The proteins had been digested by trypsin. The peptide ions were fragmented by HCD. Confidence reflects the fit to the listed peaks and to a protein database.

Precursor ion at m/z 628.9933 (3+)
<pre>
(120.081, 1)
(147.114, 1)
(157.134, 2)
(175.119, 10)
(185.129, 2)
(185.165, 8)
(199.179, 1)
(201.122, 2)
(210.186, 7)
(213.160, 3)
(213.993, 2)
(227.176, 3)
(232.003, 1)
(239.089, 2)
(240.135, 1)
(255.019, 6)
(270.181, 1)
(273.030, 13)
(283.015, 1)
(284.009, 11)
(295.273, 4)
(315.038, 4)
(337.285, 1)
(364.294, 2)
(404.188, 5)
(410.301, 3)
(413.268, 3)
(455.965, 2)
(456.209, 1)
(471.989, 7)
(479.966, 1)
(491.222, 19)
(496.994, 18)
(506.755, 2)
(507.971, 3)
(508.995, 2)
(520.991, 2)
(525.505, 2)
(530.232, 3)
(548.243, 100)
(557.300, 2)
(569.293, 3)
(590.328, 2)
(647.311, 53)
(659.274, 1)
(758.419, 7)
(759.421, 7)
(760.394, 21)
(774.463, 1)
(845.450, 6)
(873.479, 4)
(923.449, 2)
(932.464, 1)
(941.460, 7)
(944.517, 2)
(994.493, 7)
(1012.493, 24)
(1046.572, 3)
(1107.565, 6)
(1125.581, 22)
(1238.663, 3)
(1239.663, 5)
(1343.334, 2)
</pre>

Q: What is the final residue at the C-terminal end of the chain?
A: The residue is arginine (R).

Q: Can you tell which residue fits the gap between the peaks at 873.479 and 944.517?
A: A gap of 71.038 fits alanine (A), residue mass 71.037.

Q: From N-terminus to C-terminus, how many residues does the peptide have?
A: Residues: 18.

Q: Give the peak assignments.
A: int(IA-CO) at 157.134 | y1 at 175.119 | int(IA) at 185.129 | int(LV-CO) at 185.165 | int(IL-CO) at 199.179 | int(LS) at 201.122 | int(LV) at 213.160 | int(IL) at 227.176 | b2 at 240.135 | int(LVG) at 270.181 | y3 at 404.188 | b4 at 456.209 | y4 at 491.222 | b10 2+ at 506.755 | y5-H2O at 530.232 | y5 at 548.243 | b5 at 569.293 | y6 at 647.311 | y7 at 760.394 | y8 at 873.479 | b9-H2O at 923.449 | b9 at 941.460 | y9 at 944.517 | b10-H2O at 994.493 | b10 at 1012.493 | b11-H2O at 1107.565 | b11 at 1125.581 | b12 at 1238.663

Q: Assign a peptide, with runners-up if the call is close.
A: (pyro)-QKSELSDGIAILVGSNDR
Estimated confidence: 99%

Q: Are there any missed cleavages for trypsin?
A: 1; cleavage was missed after K2.

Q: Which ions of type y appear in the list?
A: y1, y3, y4, y5, y6, y7, y8 and y9.